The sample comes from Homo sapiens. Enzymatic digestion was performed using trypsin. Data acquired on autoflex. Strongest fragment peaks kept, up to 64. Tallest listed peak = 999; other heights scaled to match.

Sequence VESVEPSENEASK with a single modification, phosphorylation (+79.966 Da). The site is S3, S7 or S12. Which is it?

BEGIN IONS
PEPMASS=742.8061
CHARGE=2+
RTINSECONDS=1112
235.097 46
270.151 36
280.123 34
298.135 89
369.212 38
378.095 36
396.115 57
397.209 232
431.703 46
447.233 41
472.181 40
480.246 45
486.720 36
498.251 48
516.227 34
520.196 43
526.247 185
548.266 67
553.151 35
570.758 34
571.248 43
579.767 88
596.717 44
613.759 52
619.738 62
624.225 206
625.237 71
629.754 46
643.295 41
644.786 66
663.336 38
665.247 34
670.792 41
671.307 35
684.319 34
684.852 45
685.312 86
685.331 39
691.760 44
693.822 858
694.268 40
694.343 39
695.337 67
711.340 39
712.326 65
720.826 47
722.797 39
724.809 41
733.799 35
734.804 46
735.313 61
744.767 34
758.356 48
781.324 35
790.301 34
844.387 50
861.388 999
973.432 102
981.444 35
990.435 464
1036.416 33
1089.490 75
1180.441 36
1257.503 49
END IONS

The fragment evidence, b5 at 624.225, y8 at 861.388 and y9 at 990.435, agrees with S3 but not with S7. With the modification on S3 there is a fit to b5 at 624.225, y8 at 861.388 and y9 at 990.435; with it on S12 there is not. The residue carrying it is S3: VES(+79.97)VEPSENEASK.

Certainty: 0.99
Identified fragments: 396.115 [b3] | 397.209 [b4-H3PO4] | 486.720 [y9-H2O^2] | 526.247 [b5-H3PO4] | 548.266 [y5] | 579.767 [y11-H3PO4^2] | 624.225 [b5] | 693.822 [parent-H3PO4^2] | 733.799 [parent-H2O^2] | 790.301 [b7-H2O] | 861.388 [y8] | 990.435 [y9] | 1180.441 [b10]